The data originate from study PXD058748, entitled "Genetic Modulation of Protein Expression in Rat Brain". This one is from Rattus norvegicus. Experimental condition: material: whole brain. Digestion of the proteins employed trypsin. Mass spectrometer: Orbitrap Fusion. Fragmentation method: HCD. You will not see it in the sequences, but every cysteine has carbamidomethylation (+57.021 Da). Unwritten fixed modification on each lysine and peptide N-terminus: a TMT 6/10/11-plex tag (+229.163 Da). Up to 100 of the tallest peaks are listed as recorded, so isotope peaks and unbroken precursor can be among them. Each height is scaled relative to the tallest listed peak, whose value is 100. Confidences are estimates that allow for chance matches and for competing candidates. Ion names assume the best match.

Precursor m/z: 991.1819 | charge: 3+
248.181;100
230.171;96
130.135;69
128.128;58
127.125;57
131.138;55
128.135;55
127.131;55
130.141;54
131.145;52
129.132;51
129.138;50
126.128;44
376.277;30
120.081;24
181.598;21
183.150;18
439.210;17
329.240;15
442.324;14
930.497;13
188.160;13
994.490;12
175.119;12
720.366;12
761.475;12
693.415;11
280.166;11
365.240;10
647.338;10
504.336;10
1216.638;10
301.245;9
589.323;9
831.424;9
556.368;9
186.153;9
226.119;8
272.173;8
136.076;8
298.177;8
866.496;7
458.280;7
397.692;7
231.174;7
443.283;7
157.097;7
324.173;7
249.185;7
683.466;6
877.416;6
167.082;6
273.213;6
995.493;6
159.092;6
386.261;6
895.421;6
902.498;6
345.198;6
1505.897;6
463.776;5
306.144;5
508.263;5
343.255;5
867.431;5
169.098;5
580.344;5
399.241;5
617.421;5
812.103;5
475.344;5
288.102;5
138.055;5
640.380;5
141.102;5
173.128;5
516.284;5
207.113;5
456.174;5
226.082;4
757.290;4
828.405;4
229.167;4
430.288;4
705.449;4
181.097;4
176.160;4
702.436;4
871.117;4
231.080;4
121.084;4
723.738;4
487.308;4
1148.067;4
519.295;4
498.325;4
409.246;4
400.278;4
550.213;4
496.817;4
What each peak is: y1 = 376.28, y2 = 504.34, y3 = 617.42, y5 = 761.48, y9 = 1216.64, b2 = 386.26, b3 = 443.28, b5 = 647.34, b7 = 895.42, b8 = 994.49, y2-NH3 = 487.31, b7-CH4SO = 831.42, b7-H2O = 877.42, b8-CH4SO = 930.50, a7 = 867.43, immonium F = 120.08, cleaved tag = 230.17, reporter = 126.13, reporter = 127.13, reporter = 127.13, reporter = 128.13, reporter = 128.14, reporter = 129.13, reporter = 129.14, reporter = 130.14, reporter = 130.14, reporter = 131.14, reporter = 131.15, immonium F isotope = 121.08, cleaved tag isotope = 231.17, b8 isotope = 995.49
Hits:
1. GVGM[Oxidation]GM[Oxidation]TVPISFAVFPNEDGSLQK (prob. 90%)
PTMs: oxidation on M4 and oxidation on M6
Molecular formula: C126[13C]8H213N29[15N]2O40S2
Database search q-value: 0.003
From protein: Heme-binding protein 1 (Hebp1, A0A9K3Y6Z3)
Location: 73-96
Taxon: Rattus norvegicus